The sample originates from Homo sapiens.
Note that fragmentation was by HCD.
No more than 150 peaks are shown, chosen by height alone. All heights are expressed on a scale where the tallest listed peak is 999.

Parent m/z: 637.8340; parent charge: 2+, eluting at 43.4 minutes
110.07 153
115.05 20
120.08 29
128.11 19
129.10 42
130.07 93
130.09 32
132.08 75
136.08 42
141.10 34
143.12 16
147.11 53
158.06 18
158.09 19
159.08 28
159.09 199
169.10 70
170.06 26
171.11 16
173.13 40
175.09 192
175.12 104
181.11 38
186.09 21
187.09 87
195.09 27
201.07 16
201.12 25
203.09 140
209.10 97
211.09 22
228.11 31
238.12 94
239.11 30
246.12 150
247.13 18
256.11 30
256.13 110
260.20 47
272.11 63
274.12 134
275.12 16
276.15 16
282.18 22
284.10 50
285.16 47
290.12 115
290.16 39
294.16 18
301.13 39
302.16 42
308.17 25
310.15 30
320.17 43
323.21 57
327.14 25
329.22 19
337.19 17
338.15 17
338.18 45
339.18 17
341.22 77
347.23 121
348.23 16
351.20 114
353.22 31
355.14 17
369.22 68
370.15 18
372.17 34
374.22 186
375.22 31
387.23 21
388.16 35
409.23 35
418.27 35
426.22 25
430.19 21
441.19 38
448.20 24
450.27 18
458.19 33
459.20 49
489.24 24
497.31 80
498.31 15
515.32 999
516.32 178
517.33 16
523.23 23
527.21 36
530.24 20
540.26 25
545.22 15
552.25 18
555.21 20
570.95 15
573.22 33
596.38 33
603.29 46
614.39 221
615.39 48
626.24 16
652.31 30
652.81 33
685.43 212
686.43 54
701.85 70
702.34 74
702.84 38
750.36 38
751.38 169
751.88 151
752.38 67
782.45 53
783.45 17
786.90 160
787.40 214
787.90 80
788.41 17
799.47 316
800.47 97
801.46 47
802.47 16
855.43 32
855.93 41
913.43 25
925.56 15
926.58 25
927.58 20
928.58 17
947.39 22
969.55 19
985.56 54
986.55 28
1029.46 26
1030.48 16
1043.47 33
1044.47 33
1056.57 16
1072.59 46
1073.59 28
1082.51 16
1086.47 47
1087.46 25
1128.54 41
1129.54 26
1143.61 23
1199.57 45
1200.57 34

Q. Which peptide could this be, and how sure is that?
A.
1. MASWNAVPASIK: 99%

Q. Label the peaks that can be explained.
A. 147.11 [y1] | 260.20 [y2] | 347.23 [y3] | 418.27 [y4] | 515.32 [y5] | 614.39 [y6] | 685.43 [y7] | 799.47 [y8] | 985.56 [y9] | 1072.59 [y10] | 203.09 [b2] | 290.12 [b3] | 129.10 [y1-H2O] | 130.09 [y1-NH3] | 329.22 [y3-H2O] | 497.31 [y5-H2O] | 596.38 [y6-H2O] | 782.45 [y8-NH3] | 272.11 [b3-H2O] | 458.19 [b4-H2O] | 573.22 [b5-NH3] | 175.09 [a2] | 141.10 [internal-PA-CO] | 143.12 [internal-AV-CO] | 158.09 [internal-NA-CO] | 159.08 [internal-AS] | 169.10 [internal-PA] | 171.11 [internal-AV] | 173.13 [internal-SI-CO] | 186.09 [internal-NA] | 201.12 [internal-SI] | 238.12 [internal-PAS-H2O] | 246.12 [internal-SW-CO] | 256.11 [internal-SW-H2O] | 256.13 [internal-PAS] | 274.12 [internal-SW] | 285.16 [internal-NAV] | 301.13 [internal-WN] | 369.22 [internal-PASI] | 370.15 [internal-SWN-H2O] | 372.17 [internal-WNA] | 388.16 [internal-SWN] | 459.20 [internal-ASWN] | 159.09 [Imm-W] | 247.13 [internal-SW-CO iso1] | 275.12 [internal-SW iso1] | 348.23 [y3 iso1] | 498.31 [y5-H2O iso1] | 516.32 [y5 iso1] | 517.33 [y5 iso2] | 615.39 [y6 iso1] | 686.43 [y7 iso1] | 783.45 [y8-NH3 iso1] | 800.47 [y8 iso1] | 1073.59 [y10 iso1]

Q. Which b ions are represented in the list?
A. b2 and b3.

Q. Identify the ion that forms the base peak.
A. m/z 515.32 is assigned as y5, that is, the last 5 residues (PASIK), charge 1+.